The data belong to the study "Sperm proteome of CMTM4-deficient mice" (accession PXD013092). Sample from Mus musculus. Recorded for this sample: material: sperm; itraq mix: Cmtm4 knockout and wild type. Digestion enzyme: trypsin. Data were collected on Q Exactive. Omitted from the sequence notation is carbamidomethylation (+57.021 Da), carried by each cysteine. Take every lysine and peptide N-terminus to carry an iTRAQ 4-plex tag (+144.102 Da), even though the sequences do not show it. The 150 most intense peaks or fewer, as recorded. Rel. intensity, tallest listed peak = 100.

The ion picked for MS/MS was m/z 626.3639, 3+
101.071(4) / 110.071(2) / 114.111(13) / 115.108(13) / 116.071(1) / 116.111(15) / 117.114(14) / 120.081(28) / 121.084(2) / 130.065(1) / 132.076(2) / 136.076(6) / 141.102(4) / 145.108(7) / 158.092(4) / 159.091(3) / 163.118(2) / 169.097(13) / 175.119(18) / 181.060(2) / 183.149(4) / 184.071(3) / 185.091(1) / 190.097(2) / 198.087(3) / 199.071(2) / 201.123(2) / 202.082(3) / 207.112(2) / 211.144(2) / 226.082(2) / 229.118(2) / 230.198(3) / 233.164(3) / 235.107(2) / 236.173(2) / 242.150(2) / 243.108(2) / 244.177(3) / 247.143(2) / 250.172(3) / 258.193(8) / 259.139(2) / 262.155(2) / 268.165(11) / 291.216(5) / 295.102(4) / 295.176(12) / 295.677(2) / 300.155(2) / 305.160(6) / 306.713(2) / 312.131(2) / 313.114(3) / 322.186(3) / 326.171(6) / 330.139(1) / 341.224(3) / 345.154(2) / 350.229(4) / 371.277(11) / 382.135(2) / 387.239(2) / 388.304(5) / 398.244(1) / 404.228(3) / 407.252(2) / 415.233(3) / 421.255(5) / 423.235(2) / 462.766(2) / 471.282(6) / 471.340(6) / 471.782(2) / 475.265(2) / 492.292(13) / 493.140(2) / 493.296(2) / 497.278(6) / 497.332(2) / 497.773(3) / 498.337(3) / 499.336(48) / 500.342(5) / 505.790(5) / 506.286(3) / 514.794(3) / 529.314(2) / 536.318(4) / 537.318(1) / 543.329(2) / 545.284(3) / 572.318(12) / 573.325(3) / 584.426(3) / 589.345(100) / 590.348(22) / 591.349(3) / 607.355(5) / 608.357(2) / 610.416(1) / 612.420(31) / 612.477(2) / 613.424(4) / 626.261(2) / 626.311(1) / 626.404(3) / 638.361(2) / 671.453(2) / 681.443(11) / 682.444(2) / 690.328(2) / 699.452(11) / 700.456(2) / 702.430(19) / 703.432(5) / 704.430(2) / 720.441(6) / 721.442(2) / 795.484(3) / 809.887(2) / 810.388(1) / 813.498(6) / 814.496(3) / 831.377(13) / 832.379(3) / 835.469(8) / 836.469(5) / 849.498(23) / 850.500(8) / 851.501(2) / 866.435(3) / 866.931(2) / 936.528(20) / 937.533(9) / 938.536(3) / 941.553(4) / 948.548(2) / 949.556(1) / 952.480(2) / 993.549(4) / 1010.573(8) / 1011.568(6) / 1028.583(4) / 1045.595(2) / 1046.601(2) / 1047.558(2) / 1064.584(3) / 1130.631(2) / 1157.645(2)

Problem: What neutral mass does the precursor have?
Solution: 1876.070 Da, from (m/z − 1.00728) × 3.

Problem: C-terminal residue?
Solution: That is arginine (R).

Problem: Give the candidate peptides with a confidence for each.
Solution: ILQLSNQSFIPAVFR
Probability: 99%

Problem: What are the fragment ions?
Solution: 101.071: Imm-Q, 114.111: reporter ion, 115.108: reporter ion, 116.111: reporter ion, 117.114: reporter ion, 120.081: Imm-F, 121.084: Imm-F iso1, 141.102: PA-CO internal, 145.108: cleaved tag, 158.092: y(1)-NH3+, 169.097: PA internal, 175.119: y(1)+, 183.149: IP-CO internal, 184.071: SN-H2O internal, 201.123: LS internal, 202.082: SN internal, 207.112: SF-CO internal, 211.144: IP internal, 230.198: a(1)+, 235.107: SF internal, 242.150: LQ internal, 243.108: NQ internal, 247.143: VF internal, 258.193: b(1)+, 268.165: PAV internal, 295.176: y(5)++, 295.677: y(5)++ iso1, 305.160: y(2)-NH3+, 312.131: SNQ-H2O internal, 322.186: y(2)+, 330.139: SNQ internal, 371.277: b(2)+, 404.228: y(3)-NH3+, 415.233: PAVF internal, 421.255: y(3)+, 471.340: a(3)+, 475.265: y(4)-NH3+, 492.292: y(4)+, 493.296: y(4)+ iso1, 499.336: b(3)+, 500.342: b(3)+ iso1, 572.318: y(5)-NH3+, 573.325: y(5)-NH3+ iso1, 584.426: a(4)+, 589.345: y(5)+, 590.348: y(5)+ iso1, 591.349: y(5)+ iso2, 612.420: b(4)+, 613.424: b(4)+ iso1, 671.453: a(5)+, 681.443: b(5)-H2O+, 682.444: b(5)-H2O+ iso1, 699.452: b(5)+, 700.456: b(5)+ iso1, 702.430: y(6)+, 703.432: y(6)+ iso1, 704.430: y(6)+ iso2, 795.484: b(6)-H2O+, 813.498: b(6)+, 814.496: b(6)+ iso1, 849.498: y(7)+, 850.500: y(7)+ iso1, 851.501: y(7)+ iso2, 936.528: y(8)+, 937.533: y(8)+ iso1, 938.536: y(8)+ iso2, 941.553: b(7)+, 1010.573: b(8)-H2O+, 1011.568: b(8)-H2O+ iso1, 1028.583: b(8)+, 1047.558: y(9)-NH3+, 1064.584: y(9)+, 1157.645: b(9)-H2O+

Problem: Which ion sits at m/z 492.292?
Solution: At m/z 492.292 the ion is y(4)+, which denotes the last 4 residues (AVFR), charge 1+.

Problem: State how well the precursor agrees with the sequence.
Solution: The calculated m/z is 626.3637, so the error is +0.3 ppm.

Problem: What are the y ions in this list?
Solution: y1, y2, y3, y4, y5, y6, y7, y8 and y9.

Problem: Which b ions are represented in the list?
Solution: b1, b2, b3, b4, b5, b6, b7 and b8.